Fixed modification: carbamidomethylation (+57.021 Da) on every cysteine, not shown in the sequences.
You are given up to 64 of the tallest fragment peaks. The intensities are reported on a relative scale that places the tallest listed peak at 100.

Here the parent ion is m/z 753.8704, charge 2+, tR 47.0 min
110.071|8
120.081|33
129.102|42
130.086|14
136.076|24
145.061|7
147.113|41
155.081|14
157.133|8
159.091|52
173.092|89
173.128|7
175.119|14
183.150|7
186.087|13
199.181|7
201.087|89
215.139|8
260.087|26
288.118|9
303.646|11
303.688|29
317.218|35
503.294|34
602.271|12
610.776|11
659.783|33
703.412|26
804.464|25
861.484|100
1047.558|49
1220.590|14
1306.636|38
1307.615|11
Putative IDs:
1. AESGDWGTSLWGLK (65%)
2. AESGDWGTSLWGIK (30%)
Leucine and isoleucine cannot be told apart here.
Peak identities, assuming the first: 861.484 [y8], 173.092 [a2], 201.087 [b2], 159.091 [W immonium], 1047.558 [y9], 129.102 [y1-H2O], 147.113 [y1], 1306.636 [y12], 317.218 [y3], 503.294 [y4], 260.087 [int. SGD], 703.412 [y6], 804.464 [y7], 130.086 [y1-NH3], 288.118 [b3], 145.061 [int. SG]

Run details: Sample: Burkholderia sp. H5.7(2011). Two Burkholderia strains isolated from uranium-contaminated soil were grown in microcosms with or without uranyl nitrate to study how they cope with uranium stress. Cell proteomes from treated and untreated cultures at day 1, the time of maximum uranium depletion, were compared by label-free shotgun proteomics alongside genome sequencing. Experimental condition: strain: SRS-46; genome: SAMN08567954; material: cells; treatment: uranyl nitrate; dose: 1000 µM uranium; time: 1 day; medium: 4 M medium with 0.04% yeast extract. Proteins were proteolysed with trypsin. The instrument used was Q Exactive.